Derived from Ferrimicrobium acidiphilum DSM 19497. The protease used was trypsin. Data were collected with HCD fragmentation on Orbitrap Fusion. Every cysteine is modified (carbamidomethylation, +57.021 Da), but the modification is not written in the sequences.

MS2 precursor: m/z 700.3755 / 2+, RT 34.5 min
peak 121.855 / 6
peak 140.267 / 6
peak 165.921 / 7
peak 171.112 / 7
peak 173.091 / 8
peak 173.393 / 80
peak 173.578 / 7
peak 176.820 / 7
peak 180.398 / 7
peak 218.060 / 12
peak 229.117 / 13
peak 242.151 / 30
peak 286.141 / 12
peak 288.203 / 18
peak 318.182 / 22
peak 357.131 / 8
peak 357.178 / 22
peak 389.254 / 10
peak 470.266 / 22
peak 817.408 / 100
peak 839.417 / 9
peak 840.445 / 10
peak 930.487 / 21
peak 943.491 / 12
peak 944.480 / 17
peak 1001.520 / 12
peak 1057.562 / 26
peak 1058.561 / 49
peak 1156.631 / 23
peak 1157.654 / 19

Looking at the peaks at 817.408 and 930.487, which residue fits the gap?
Observed difference: 113.079. Matching residue: leucine or isoleucine (L/I). Residue mass: 113.084.

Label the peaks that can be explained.
288.203 (y2 +IR), 817.408 (y7), 930.487 (y8 +L), 1001.520 (y9 +A), 1058.561 (y10 +G), 229.117 (b2 +ID), 470.266 (b5 +LGA), 242.151 (LGA internal), 286.141 (DLG internal), 357.178 (DLGA internal)

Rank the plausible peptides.
- IDLGALPTDTDIR, 99%

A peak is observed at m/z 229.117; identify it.
Peak at m/z 229.117, assigned b2: the first 2 residues (ID), charge 1+.

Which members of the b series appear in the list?
b2 and b5.